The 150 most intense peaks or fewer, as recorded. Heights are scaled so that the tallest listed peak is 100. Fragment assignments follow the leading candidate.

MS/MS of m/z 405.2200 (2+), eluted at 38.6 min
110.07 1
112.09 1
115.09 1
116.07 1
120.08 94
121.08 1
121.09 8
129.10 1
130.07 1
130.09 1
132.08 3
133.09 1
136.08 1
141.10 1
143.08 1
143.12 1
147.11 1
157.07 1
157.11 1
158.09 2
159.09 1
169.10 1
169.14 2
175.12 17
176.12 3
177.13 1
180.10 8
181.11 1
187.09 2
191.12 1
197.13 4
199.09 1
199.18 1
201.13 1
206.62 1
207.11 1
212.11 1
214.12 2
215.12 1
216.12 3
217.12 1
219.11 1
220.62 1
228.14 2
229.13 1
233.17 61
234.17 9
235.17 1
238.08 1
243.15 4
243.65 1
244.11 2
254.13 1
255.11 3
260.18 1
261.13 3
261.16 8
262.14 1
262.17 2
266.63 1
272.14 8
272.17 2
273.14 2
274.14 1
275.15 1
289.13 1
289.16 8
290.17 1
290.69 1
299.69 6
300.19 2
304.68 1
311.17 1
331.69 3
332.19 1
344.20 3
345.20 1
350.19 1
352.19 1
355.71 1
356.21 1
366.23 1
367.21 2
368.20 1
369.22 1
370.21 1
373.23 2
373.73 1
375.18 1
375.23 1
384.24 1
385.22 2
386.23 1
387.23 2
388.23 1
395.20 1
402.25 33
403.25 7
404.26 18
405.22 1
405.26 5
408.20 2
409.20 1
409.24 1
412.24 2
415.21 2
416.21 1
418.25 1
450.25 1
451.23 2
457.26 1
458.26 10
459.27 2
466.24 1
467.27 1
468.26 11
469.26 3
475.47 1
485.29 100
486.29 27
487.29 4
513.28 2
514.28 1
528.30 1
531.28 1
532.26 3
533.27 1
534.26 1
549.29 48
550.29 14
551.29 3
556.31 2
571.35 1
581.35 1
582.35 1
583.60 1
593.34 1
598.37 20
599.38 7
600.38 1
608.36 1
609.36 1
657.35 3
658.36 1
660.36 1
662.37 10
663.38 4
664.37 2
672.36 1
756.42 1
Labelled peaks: y1 175.12 | y2 289.16 | y3 402.25 | y4 549.29 | y4++ 275.15 | y5 662.37 | y5++ 331.69 | b2 261.16 | b3 408.20 | y1-H2O 157.11 | y1-NH3 158.09 | y2-NH3 272.14 | y3-H2O 384.24 | y3-NH3 385.22 | y4-CH4SO 485.29 | y4-H2O 531.28 | y4-NH3 532.26 | y4-CH4SO++ 243.15 | y4-NH3++ 266.63 | y5-CH4SO 598.37 | y5-CH4SO++ 299.69 | b3-CH4SO 344.20 | a2 233.17 | parent-CH4SO++ 373.23 | int(LN) 228.14 | int(LM[+15.9949]) 261.13 | int(M[+15.9949]LN) 375.18 | imm(R-NH3) 112.09 | imm(F) 120.08 | imm(F) isotope 121.09 | y1 isotope 176.12 | a2 isotope 234.17 | a2 2nd isotope 235.17 | y4-CH4SO++ isotope 243.65 | b2 isotope 262.17 | y2-NH3 isotope 273.14 | y2 isotope 290.17 | y5-CH4SO++ isotope 300.19 | y5++ isotope 332.19 | b3-CH4SO isotope 345.20 | parent-CH4SO++ isotope 373.73 | y3 isotope 403.25 | y4-CH4SO isotope 486.29 | y4-CH4SO 2nd isotope 487.29 | y4-NH3 isotope 533.27 | y4 isotope 550.29 | y5-CH4SO isotope 599.38 | y5-CH4SO 2nd isotope 600.38 | y5 isotope 663.38 | y5 2nd isotope 664.37
Suggested sequence: FLM[+15.9949]LNR
How sure: 0.90
PTMs: oxidation on M3
Theoretical neutral mass: 808.4265 Da
Precursor error: -1.4 ppm
Intensity explained: 80%
Backbone bonds with an ion: 5 of 5
Measured neutral mass: 808.425 Da
Order taken from the database: none

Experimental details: The biological material was derived from Homo sapiens. Digestion: trypsin. For these spectra the fragmentation method was HCD.